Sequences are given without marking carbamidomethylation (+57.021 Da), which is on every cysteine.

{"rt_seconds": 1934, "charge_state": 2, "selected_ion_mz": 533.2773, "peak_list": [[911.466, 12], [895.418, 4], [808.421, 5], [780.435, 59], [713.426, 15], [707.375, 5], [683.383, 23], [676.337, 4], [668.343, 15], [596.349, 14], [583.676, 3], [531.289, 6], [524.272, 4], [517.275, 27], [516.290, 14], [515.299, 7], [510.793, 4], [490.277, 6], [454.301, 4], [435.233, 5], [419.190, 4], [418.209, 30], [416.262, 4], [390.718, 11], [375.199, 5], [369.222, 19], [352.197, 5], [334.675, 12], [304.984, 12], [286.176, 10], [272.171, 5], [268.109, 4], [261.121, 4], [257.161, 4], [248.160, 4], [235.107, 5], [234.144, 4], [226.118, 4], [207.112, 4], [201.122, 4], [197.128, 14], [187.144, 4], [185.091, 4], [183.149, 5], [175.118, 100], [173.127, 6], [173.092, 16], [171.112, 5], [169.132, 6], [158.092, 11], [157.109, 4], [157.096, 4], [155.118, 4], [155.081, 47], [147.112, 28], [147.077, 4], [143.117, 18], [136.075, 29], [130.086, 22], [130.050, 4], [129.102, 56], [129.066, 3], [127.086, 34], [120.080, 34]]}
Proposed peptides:
- GPMPSGGIPPR - high
Modifications: none
Elemental formula: C46H76N14O13S
Calculated mass: 1064.5437 Da
Error: -3.4 ppm
Matched intensity: 45%
Bond coverage: 7 of 10
Protein's organism: Mus musculus
Peak assignments:
  127.086 a2
  143.117 internal GI-CO
  155.081 b2
  157.096 internal PS-CO
  157.109 y1-H2O
  158.092 y1-NH3
  171.112 internal GI
  175.118 y1
  185.091 internal PS
  268.109 b3-H2O
  272.171 y2
  352.197 y3-NH3
  369.222 y3
  390.718 y8(2+)
  524.272 precursor-H2O(2+)
  596.349 y6
  683.383 y7
  780.435 y8
  911.466 y9
Further peaks fit a co-eluting peptide: TALIHDGLAR/2 at m/z 533.80, with b2 173.092, b3 286.176, y4 416.262, y5 531.289, y6 668.343

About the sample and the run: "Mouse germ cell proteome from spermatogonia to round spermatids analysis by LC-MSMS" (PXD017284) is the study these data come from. Sample source (organism): Mus musculus. Sample conditions: material: male germ cells; fraction: fraction 3. The enzyme used for digestion was trypsin. Precursors were fragmented using HCD; instrument: Q Exactive HF.